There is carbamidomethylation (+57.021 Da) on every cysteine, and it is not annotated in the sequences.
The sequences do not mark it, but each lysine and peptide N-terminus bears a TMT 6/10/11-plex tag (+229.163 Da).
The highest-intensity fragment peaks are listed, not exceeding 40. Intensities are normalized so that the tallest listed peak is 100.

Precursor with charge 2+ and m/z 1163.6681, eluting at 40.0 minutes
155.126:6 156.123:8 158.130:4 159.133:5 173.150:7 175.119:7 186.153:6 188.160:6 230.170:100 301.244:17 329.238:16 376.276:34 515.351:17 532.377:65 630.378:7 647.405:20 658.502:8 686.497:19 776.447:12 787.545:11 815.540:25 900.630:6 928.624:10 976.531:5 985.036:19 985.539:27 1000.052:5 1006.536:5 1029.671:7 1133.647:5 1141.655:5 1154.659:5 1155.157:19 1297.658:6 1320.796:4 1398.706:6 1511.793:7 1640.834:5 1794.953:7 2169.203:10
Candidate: VKELTYQTEEDRK
Assignment confidence: confident
Close rivals: none close
Molecular formula: C94[13C]12H175N22[15N]3O32
Calculated monoisotopic mass: 2325.3149 Da
Explained intensity: 78%
Bonds covered: 10 of 12
Measured neutral mass: 2325.322 Da
Stretches of unproven order: Y6-Q7, T8-E9
Fragment ions: tag ion 230.17, a1+ 301.24, b1+ 329.24, y1+ 376.28, y2-NH3+ 515.35, y2+ 532.38, y3-NH3+ 630.38, y3+ 647.41, a2+ 658.50, b2+ 686.50, y4+ 776.45, a3+ 787.55, b3+ 815.54, a4+ 900.63, b4+ 928.62, y6+ 1006.54, b5+ 1029.67, prec-H2O++ 1154.66, prec-NH3++ 1155.16, y8+ 1297.66, b7+ 1320.80, y9+ 1398.71, y10+ 1511.79, y11+ 1640.83, b11+ 1794.95

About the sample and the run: Derived from Mus musculus. Conditions of this sample: material: skeletal muscle. Digestion was done with trypsin. For these measurements the instrument was Q Exactive HF.